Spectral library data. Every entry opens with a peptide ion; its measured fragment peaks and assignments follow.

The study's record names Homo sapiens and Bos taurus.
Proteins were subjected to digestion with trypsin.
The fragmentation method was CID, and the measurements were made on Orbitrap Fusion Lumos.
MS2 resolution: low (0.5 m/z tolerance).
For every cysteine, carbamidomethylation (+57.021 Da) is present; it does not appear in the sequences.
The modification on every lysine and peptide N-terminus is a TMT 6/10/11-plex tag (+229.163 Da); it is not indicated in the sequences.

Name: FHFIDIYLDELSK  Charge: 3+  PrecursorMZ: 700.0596
376.30 80 y_1
377.28 13
463.35 100 y_2
464.29 23 y_2 iso1
500.27 28
501.25 11
501.80 15 b_6(2+)
576.42 24 y_3
577.36 10 y_3 iso1
583.34 19 b_7(2+)
583.82 19
588.33 37
615.35 17
639.81 22 b_8(2+)
640.33 17
673.40 16
682.35 32
683.36 22
688.34 11 y_4-17 or b_9-18(2+)
733.42 18
733.92 17
761.87 65 b_10(2+)
762.37 65
762.86 34
790.91 13
791.39 20
791.86 11
818.35 88
818.85 95 b_11(2+)
819.37 51
819.83 18
820.39 21
852.88 18
853.37 22
853.87 11
861.85 61
862.37 65 b_12(2+)
862.86 38
863.36 14
953.94 14
Reliability: 0.99

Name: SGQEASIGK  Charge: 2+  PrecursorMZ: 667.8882
230.21 52
367.23 19
376.30 21 y_1
415.25 19 y_2-18
433.31 61 y_2
502.25 26 b_3
546.31 26 y_3
580.31 58
580.79 35
589.33 35
589.83 18
590.36 32
603.32 17 a_4
631.31 65 b_4
632.29 16 b_4 iso1
633.38 41 y_4
645.37 19
658.84 57 precursor-18(2+)
659.32 38
659.82 17
702.31 30 b_5
704.40 59 y_5
705.43 18 y_5 iso1
789.35 37 b_6
833.40 20 y_6
902.38 30 b_7
959.42 16 b_8
977.43 15
991.45 21
1018.47 24 y_8
1104.54 16
1105.50 27
1106.56 16
1159.53 15
1176.56 49
1177.55 93
1178.52 84
1179.55 100
1180.56 89
1181.51 36
Reliability: 0.99

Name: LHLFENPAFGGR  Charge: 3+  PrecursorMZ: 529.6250
240.66 12 b_2(2+)
343.22 26 b_1
366.64 18
372.49 7
376.35 21
435.72 19 b_5(2+)
444.31 100
445.24 22
480.32 17 b_2
482.66 19
492.35 8 b_6(2+)
593.23 8 b_3
604.47 25 y_6
605.35 30
716.50 10
718.84 9
847.57 12 y_8
848.23 6
1006.48 8
Reliability: 0.99

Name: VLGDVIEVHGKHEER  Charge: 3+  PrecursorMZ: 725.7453
230.21 17
304.18 26 y_2
561.33 20 y_7(2+)
561.89 19
610.84 66 y_8(2+)
611.35 41
614.41 100 b_4
615.37 21 b_4 iso1
673.50 25
699.98 24
705.73 45
706.13 50
713.47 27 b_5
719.85 18 precursor-18(3+)
781.43 93 y_11(2+)
781.93 76
782.48 25
924.02 36
924.50 37 y_14(2+)
924.99 26
936.55 32
937.02 49 b_13(2+)
937.48 22
955.56 53 b_7
956.54 33 b_7 iso1
973.53 21
984.56 26 y_6
1001.07 34 b_14(2+)
1001.58 36
1002.03 27
1002.50 16
1009.55 50
1010.04 89
1010.54 91
1011.02 73
1011.53 39
1012.06 20
1054.64 19 b_8
1055.54 17
1121.57 17 y_7
Reliability: 0.99

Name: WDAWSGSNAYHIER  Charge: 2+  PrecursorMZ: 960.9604
416.34 13 b_1
531.38 100 b_2
532.35 16 b_2 iso1
554.40 11 y_4
602.39 26 b_3
602.84 8 b_9(2+)
603.38 10
717.46 14 y_5
752.93 18 b_11(2+)
753.40 10
760.47 12 a_4
788.48 35 y_6 or b_4
789.43 10
873.98 11 b_13(2+)
875.48 17 b_5
902.51 8 y_7
931.00 12
931.50 9
1046.54 28 y_9
1047.52 12 y_9 iso1
1133.58 65 y_10
1134.55 28 y_10 iso1
1204.55 18 b_9
1205.60 8 b_9 iso1
1319.62 33 y_11
1320.60 17 y_11 iso1
1367.63 26 b_10
1368.61 14 b_10 iso1
1390.65 90 y_12
1391.63 50 y_12 iso1
1392.59 12
1505.67 32 y_13
1506.63 16 y_13 iso1
1746.79 16 b_13
1747.76 12 b_13 iso1
1763.78 14
1764.76 13
1765.75 14
1766.76 17
1767.73 7
Reliability: 0.99